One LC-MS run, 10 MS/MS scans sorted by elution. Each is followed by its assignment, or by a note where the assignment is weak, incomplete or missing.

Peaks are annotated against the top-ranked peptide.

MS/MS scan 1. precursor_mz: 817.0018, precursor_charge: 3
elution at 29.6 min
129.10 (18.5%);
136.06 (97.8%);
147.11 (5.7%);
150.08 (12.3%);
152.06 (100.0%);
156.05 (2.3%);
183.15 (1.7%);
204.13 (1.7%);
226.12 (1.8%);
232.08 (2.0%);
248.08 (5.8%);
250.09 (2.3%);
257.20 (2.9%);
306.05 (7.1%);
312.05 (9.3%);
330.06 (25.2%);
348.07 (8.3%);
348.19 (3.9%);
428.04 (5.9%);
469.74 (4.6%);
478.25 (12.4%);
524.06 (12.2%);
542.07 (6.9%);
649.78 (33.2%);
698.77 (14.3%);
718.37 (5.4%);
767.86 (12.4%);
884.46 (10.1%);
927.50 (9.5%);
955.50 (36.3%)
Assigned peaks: 147.11 -> y1, 348.19 -> y3, 884.46 -> b8, 955.50 -> b9, 478.25 -> b9^2+, 129.10 -> y1-H2O, 698.77 -> y13-H3PO4^2+, 469.74 -> b9-NH3^2+, 927.50 -> a9
Ranking:
1. KTARPNSEAPLS[+79.9663]GS[+79.9663]EDADDSNK: tentative
2. KTARPNSEAPLS[+79.9663]GSEDADDS[+79.9663]NK: doubtful
3. KTARPNSEAPLSGS[+79.9663]EDADDS[+79.9663]NK: doubtful
The fragments leave the site open.
Observed mass: 2447.984 Da

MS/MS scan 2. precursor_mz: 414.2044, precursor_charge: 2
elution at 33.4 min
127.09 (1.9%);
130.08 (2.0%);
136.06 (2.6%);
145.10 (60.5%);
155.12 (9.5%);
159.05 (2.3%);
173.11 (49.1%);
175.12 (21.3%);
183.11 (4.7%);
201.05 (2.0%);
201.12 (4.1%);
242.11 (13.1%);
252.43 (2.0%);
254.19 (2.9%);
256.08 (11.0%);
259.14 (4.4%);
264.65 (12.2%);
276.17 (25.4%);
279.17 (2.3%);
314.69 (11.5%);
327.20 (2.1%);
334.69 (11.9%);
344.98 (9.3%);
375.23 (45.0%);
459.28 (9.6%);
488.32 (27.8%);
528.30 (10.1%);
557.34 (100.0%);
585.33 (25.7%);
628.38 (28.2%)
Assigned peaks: 175.12 -> y1, 276.17 -> y2, 375.23 -> y3, 488.32 -> y4, 259.14 -> y2-NH3, 557.34 -> y5-H3PO4, 279.17 -> y5-H3PO4^2+, 628.38 -> y6-H3PO4, 314.69 -> y6-H3PO4^2+, 242.11 -> b3-H3PO4, 145.10 -> a2, 183.11 -> VT-H2O internal, 201.12 -> VT internal
Ranking:
1. TAS[+79.9663]LVTR: confident
Source protein: Serine/threonine-protein kinase TAO1 (Taok1, Q5F2E8); Observed mass: 826.394 Da

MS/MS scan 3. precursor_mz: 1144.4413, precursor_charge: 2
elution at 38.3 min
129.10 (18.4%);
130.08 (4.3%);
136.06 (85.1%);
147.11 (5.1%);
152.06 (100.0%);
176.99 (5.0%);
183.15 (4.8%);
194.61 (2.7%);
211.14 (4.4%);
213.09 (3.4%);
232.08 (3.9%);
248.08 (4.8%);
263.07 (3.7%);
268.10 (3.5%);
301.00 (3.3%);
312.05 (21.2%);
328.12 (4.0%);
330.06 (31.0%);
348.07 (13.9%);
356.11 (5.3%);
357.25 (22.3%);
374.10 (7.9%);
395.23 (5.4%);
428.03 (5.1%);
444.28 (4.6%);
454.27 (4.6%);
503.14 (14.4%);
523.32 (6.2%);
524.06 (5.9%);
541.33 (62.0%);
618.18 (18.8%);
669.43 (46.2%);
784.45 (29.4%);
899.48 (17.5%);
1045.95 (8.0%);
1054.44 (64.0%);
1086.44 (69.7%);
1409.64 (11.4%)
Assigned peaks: 147.11 -> y1, 357.25 -> y3, 444.28 -> y4, 541.33 -> y5, 669.43 -> y6, 784.45 -> y7, 899.48 -> y8, 129.10 -> y1-H2O, 130.08 -> y1-NH3, 523.32 -> y5-H2O, 356.11 -> b3-NH3, 503.14 -> b4-NH3, 618.18 -> b5-NH3, 395.23 -> PSPI internal
Ranking:
1. QDEM[+15.9949]DES[+79.9663]DDDLDDKPSPIK: fairly confident
Source protein: Arf-GAP with SH3 domain, ANK repeat and PH domain-containing protein 1 (Asap1, Q9QWY8); Observed mass: 2286.868 Da

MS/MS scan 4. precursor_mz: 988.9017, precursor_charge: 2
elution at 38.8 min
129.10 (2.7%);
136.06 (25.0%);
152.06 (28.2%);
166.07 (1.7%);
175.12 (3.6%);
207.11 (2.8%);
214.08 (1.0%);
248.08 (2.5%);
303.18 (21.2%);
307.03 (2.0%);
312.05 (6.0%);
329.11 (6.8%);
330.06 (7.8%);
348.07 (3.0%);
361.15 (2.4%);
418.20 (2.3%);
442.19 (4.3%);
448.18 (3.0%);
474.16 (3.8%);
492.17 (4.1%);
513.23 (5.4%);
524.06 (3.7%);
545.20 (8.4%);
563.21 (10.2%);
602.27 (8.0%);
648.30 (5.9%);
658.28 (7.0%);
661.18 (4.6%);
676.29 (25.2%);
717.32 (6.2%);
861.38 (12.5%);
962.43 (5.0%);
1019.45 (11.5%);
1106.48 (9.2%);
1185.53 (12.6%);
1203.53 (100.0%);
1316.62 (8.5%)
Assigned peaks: 175.12 -> y1, 303.18 -> y3, 418.20 -> y4, 717.32 -> y9, 861.38 -> y11, 962.43 -> y12, 1019.45 -> y13, 1106.48 -> y14, 1203.53 -> y15, 602.27 -> y15^2+, 1316.62 -> y16, 661.18 -> b6, 1185.53 -> y15-H2O, 361.15 -> b4-H3PO4, 448.18 -> b5-H3PO4, 563.21 -> b6-H3PO4, 676.29 -> b7-H3PO4, 207.11 -> a2
Ranking:
1. AYS[+79.9663]GSDLPSGTGSGGGGADGAR: tentative
2. AYSGS[+79.9663]DLPSGTGSGGGGADGAR: tentative
The fragments leave the site open.
Source protein: E3 ubiquitin-protein ligase ZNRF2 (Znrf2, Q71FD5); Observed mass: 1975.789 Da

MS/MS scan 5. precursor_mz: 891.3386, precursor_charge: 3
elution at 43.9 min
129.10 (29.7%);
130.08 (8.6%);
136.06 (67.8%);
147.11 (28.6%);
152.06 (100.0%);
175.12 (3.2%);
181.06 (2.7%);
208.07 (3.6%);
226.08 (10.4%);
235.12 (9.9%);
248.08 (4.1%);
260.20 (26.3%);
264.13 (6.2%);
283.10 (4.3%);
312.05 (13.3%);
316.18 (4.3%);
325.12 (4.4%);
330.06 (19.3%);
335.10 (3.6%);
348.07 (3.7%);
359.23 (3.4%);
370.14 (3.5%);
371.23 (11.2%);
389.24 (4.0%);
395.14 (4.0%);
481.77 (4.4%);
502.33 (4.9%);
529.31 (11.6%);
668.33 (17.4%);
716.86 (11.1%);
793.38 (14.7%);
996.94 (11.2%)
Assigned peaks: 147.11 -> y1, 260.20 -> y2, 389.24 -> y3, 502.33 -> y4, 359.23 -> y6^2+, 226.08 -> b2, 283.10 -> b3, 370.14 -> b4, 129.10 -> y1-H2O, 130.08 -> y1-NH3, 371.23 -> y3-H2O, 208.07 -> b2-H2O
Ranking:
1. [-17.0265]-QNGSNDS[+79.9663]DRYS[+79.9663]DNDEDSKIELK: doubtful
2. [-17.0265]-QNGSNDSDRY[+79.9663]S[+79.9663]DNDEDSKIELK: doubtful
3. [-17.0265]-QNGSNDS[+79.9663]DRY[+79.9663]SDNDEDSKIELK: doubtful
4. [-17.0265]-QNGSNDS[+79.9663]DRYSDNDEDS[+79.9663]KIELK: doubtful
The fragments leave the site open.
Observed mass: 2670.994 Da

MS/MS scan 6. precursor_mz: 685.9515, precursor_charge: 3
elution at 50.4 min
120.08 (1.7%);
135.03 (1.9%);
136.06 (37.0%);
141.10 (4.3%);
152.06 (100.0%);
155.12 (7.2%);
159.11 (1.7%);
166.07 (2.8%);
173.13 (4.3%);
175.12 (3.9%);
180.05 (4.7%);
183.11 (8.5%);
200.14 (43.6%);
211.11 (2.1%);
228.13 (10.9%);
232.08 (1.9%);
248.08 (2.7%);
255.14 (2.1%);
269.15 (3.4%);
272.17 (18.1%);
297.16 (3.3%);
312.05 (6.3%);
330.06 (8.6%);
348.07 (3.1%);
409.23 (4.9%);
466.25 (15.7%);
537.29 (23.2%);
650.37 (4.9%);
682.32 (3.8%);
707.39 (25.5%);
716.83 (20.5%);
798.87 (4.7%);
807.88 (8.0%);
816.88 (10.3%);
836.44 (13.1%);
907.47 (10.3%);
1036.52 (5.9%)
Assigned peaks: 175.12 -> y1, 272.17 -> y2, 409.23 -> y3, 466.25 -> y4, 537.29 -> y5, 269.15 -> y5^2+, 650.37 -> y6, 707.39 -> y7, 836.44 -> y8, 907.47 -> y9, 1036.52 -> y10, 228.13 -> b2, 255.14 -> y2-NH3, 682.32 -> y13-H3PO4^2+, 211.11 -> b2-NH3, 297.16 -> b3-H3PO4, 200.14 -> a2
Ranking:
1. NIS[+79.9663]LSS[+79.9663]EEEAEGLAGHPR: leaning
2. NISLS[+79.9663]S[+79.9663]EEEAEGLAGHPR: doubtful
3. NIS[+79.9663]LS[+79.9663]SEEEAEGLAGHPR: doubtful
The fragments leave the site open.
Source protein: Rab-like protein 6 (Rabl6, Q5U3K5); Observed mass: 2054.833 Da

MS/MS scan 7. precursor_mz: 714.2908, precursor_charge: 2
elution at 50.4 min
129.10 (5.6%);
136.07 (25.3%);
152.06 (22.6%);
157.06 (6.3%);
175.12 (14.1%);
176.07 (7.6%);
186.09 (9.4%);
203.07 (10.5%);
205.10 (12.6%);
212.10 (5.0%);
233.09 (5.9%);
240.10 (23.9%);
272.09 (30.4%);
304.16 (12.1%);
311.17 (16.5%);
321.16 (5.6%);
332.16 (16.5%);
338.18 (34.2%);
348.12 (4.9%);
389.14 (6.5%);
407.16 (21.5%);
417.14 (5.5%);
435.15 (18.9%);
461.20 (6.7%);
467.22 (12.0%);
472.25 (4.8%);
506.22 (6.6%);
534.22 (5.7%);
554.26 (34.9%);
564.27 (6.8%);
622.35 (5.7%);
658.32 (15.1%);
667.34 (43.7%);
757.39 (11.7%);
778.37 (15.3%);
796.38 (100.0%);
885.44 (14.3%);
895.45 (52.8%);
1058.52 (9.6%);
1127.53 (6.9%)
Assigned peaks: 175.12 -> y1, 338.18 -> y2, 467.22 -> y3, 554.26 -> y4, 667.34 -> y5, 796.38 -> y6, 895.45 -> y7, 1058.52 -> y8, 203.07 -> b2, 321.16 -> y2-NH3, 778.37 -> y6-H2O, 1127.53 -> y9-H3PO4, 564.27 -> y9-H3PO4^2+, 272.09 -> b3-H3PO4, 435.15 -> b4-H3PO4, 534.22 -> b5-H3PO4
Ranking:
1. SDS[+79.9663]YVELSEYR: confident
Source protein: Nuclear cap-binding protein subunit 2 (Ncbp2, Q9CQ49); Observed mass: 1426.567 Da

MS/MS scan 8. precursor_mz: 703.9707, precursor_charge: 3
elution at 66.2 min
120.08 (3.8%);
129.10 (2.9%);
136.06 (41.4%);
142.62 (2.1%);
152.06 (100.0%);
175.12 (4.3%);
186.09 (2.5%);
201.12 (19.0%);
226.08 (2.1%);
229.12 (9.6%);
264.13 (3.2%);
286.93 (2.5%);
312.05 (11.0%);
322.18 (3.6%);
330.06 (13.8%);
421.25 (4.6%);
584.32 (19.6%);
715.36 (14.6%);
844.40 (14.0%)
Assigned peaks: 175.12 -> y1, 322.18 -> y2, 421.25 -> y3, 584.32 -> y4, 715.36 -> y5, 844.40 -> y6, 229.12 -> b2, 201.12 -> a2, 120.08 -> imm F
Ranking:
1. DLSSS[+79.9663]PPGPYGQEMYVFR: tentative
2. DLSS[+79.9663]SPPGPYGQEMYVFR: doubtful
3. DLS[+79.9663]SSPPGPYGQEMYVFR: doubtful
4. DLSSSPPGPY[+79.9663]GQEMYVFR: doubtful
The fragments leave the site open.
Source protein: 5'-AMP-activated protein kinase subunit beta-2 (Prkab2, Q6PAM0); Observed mass: 2108.890 Da

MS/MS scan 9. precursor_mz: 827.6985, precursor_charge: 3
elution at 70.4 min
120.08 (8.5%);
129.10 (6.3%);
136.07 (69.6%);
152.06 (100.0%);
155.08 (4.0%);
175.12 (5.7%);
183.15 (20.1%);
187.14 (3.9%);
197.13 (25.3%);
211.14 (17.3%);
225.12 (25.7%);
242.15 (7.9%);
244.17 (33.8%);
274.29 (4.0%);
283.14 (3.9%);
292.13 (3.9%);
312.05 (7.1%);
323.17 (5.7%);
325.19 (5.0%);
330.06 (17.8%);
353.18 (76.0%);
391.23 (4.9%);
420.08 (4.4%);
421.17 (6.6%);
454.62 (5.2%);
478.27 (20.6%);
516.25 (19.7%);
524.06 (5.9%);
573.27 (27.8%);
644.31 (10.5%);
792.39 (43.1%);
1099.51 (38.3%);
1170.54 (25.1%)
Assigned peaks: 244.17 -> y2, 391.23 -> y3, 478.27 -> y4, 792.39 -> y8, 1099.51 -> y11, 1170.54 -> y12, 129.10 -> y1-H2O, 225.12 -> b2-H3PO4, 353.18 -> b3-H3PO4, 516.25 -> b4-H3PO4, 573.27 -> b5-H3PO4, 644.31 -> b6-H3PO4, 183.15 -> PL-CO internal, 211.14 -> PL internal, 242.15 -> LQ internal, 292.13 -> QY internal, 421.17 -> YGAE internal, 120.08 -> imm F
Ranking:
1. [+42.0106]-S[+79.9663]LQYGAEETPLAGSYGAADSFPK: confident
Source protein: Ras-related GTP-binding protein C (Rragc, Q99K70); Observed mass: 2480.074 Da

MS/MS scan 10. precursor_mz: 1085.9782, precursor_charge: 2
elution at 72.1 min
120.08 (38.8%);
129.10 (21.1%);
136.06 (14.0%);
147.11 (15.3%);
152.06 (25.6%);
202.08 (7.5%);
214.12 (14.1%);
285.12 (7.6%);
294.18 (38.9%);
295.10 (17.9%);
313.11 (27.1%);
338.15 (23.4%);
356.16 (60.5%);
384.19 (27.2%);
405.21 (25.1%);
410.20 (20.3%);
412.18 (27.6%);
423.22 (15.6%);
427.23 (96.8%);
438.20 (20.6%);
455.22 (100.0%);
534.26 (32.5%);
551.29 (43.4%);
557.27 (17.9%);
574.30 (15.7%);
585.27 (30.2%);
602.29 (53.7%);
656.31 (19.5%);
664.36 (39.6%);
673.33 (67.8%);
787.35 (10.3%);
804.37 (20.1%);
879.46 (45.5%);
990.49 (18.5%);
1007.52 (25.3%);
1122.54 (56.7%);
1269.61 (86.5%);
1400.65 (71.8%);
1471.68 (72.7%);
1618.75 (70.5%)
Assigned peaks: 147.11 -> y1, 294.18 -> y2, 423.22 -> y3, 551.29 -> y4, 664.36 -> y5, 879.46 -> y7, 1007.52 -> y8, 1122.54 -> y9, 1269.61 -> y10, 1400.65 -> y11, 1471.68 -> y12, 1618.75 -> y13, 129.10 -> y1-H2O, 405.21 -> y3-H2O, 534.26 -> y4-NH3, 990.49 -> y8-NH3, 356.16 -> b4-H3PO4, 455.22 -> b5-H3PO4, 602.29 -> b6-H3PO4, 673.33 -> b7-H3PO4, 804.37 -> b8-H3PO4, 214.12 -> NV internal, 120.08 -> imm F
Ranking:
1. ATS[+79.9663]NVFAMFDQSQIQEFK: leaning
2. AT[+79.9663]SNVFAMFDQSQIQEFK: doubtful
The fragments leave the site open.
Observed mass: 2169.942 Da

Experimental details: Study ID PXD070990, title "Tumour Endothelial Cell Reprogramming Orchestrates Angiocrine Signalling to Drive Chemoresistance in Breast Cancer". Sample source (organism): Mus musculus. Cells lysed in 8 M urea, reduced, alkylated, trypsin-bead digested, C18 desalted; phosphopeptides enriched with TiO2; label-free LC-MS/MS on Q Exactive, Mascot search, Pescal quantification. Conditions of this sample: strain: MMTV-PyMT tumour-derived cancer cells; material: cultured tumour epithelial cells; time: 2 days; extract: phosphopeptides (TiO2 enrichment). Digested with trypsin. Which instrument? Q Exactive.